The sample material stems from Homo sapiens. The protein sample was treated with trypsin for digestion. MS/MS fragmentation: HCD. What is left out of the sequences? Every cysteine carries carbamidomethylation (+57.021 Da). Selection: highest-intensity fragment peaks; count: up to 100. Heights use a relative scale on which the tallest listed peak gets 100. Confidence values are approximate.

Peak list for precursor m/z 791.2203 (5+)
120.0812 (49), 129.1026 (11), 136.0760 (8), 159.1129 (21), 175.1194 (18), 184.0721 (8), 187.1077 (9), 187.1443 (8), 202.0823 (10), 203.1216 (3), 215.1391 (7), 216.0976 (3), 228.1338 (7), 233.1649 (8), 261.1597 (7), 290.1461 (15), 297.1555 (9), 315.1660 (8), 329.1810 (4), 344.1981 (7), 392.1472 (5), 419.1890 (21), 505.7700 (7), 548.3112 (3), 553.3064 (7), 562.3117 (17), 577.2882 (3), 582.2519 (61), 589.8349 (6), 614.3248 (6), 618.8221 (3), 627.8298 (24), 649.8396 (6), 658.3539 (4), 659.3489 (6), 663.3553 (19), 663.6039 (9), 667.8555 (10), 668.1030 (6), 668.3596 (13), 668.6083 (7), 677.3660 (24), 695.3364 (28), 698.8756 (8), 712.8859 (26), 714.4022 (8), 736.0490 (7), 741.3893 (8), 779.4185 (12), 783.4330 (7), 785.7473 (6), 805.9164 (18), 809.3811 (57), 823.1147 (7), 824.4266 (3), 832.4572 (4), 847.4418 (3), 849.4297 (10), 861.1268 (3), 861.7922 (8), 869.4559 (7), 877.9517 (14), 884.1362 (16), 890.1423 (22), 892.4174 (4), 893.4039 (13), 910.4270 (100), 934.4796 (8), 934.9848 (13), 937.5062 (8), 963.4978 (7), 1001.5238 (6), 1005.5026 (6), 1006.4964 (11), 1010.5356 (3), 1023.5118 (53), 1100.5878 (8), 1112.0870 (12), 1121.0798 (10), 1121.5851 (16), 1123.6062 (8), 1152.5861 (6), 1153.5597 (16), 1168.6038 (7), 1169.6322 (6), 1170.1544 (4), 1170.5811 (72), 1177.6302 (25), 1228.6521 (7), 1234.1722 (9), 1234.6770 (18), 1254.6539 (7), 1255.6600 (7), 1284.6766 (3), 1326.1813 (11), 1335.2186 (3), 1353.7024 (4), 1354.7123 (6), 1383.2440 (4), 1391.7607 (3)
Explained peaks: 175.1194 (y1), 290.1461 (y2), 419.1890 (y3), 582.2519 (y4), 695.3364 (y5), 809.3811 (y6), 910.4270 (y7), 1023.5118 (y8), 1170.5811 (y9), 1255.6600 (y34+++), 187.1077 (b2), 1010.5356 (b9), 505.7700 (b9++), 1123.6062 (b10), 562.3117 (b10++), 1254.6539 (b11), 627.8298 (b11++), 677.3660 (b12++), 712.8859 (b13++), 741.3893 (b14++), 805.9164 (b15++), 849.4297 (b16++), 877.9517 (b17++), 934.4796 (b18++), 1121.0798 (b22++), 1177.6302 (b23++), 1234.1722 (b24++), 823.1147 (b24+++), 861.1268 (b25+++), 890.1423 (b26+++), 892.4174 (y7-H2O), 893.4039 (y7-NH3), 1005.5026 (y8-H2O), 1006.4964 (y8-NH3), 1153.5597 (y9-NH3), 847.4418 (y14-NH3++), 553.3064 (b10-H2O++), 618.8221 (b11-H2O++), 668.3596 (b12-H2O++), 1112.0870 (b22-H2O++), 1326.1813 (b26-NH3++), 159.1129 (a2), 184.0721 (int. NS-H2O), 187.1443 (int. TL-CO), 202.0823 (int. NS), 215.1391 (int. TL), 216.0976 (int. TN), 228.1338 (int. IN), 233.1649 (int. LF-CO), 261.1597 (int. LF), 297.1555 (int. INS-H2O), 315.1660 (int. INS), 329.1810 (int. LTN), 344.1981 (int. LMV), 120.0812 (Imm-F), 136.0760 (Imm-Y), 934.9848 (b18++ isotope), 1121.5851 (b22++ isotope), 1234.6770 (b24++ isotope)
Candidates, best first: {"SVKKGFDFTLMVAGESGLGKSTLINSLFLTNLYEDR as its M+1 isotope": "fairly confident, 90%"}
Chemical formula: C178H284N44O55S
Calculated monoisotopic mass: 3950.0499 Da
Matched intensity: 78%
Organism: Homo sapiens
Residues whose order the peaks leave open: S1-V2, K3-T9, G19-T22